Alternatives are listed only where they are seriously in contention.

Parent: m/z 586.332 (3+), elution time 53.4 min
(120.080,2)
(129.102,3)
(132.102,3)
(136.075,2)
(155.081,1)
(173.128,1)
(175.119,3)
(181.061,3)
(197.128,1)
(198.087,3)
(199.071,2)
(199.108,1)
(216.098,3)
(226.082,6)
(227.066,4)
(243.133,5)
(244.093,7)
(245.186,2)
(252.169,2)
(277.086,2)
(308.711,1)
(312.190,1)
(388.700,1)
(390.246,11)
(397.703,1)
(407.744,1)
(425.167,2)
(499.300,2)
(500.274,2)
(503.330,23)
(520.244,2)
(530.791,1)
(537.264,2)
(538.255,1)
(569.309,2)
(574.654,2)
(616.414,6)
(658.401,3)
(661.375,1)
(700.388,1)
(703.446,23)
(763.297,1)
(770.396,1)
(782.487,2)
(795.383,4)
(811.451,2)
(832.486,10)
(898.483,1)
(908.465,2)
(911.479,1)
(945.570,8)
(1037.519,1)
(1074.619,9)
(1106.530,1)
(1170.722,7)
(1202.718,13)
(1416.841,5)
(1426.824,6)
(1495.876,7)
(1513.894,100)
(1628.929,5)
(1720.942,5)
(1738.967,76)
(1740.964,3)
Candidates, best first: {"QDPTIKELESIISKR": "confident"}
Modified residues: none
Intensity explained: 65%
Bond coverage: 13 of 14
Source protein: ADP-ribosyl cyclase/cyclic ADP-ribose hydrolase 1 (CD38, P28907)
Protein's organism: Homo sapiens
Measured neutral mass: 1755.974 Da
Order taken from the database: S13-K14
Peak assignments: y13 = 1513.894; y6 = 703.446; y4 = 503.330; y10 = 1202.718; y3 = 390.246; y7 = 832.486; y9 = 1074.619; y8 = 945.570; y13-H2O = 1495.876; b2 = 244.093; b2-H2O = 226.082; y5 = 616.414; y14 = 1628.929; y12 = 1416.841; int(EL) = 243.133; b2-NH3 = 227.066; b7-NH3 = 795.383; y11²⁺ = 658.401; a2 = 216.098; y1 = 175.119; b8-NH3 = 908.465; b5-H2O = 537.264; b4-NH3 = 425.167; int(KELE) = 500.274; y4²⁺ = 252.169; y7-H2O²⁺ = 407.744; b5-NH3 = 538.255; b9-NH3 = 1037.519; int(PTI) = 312.190; b7-H2O²⁺ = 397.703; y5²⁺ = 308.711; int(PT) = 199.108

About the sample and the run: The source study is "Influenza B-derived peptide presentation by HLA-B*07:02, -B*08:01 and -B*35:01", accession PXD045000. The sample is from Homo sapiens. The sample: strain: C1R.B*07:02; material: B-lymphoblastoid cells; genotype: transfected with HLA-B*07:02; treatment: uninfected; extract: HLA class I peptides immunopurified with W6/32 antibody; fraction: pool 3. Take into account that no protease digestion was applied to these peptides. Recorded on Q Exactive.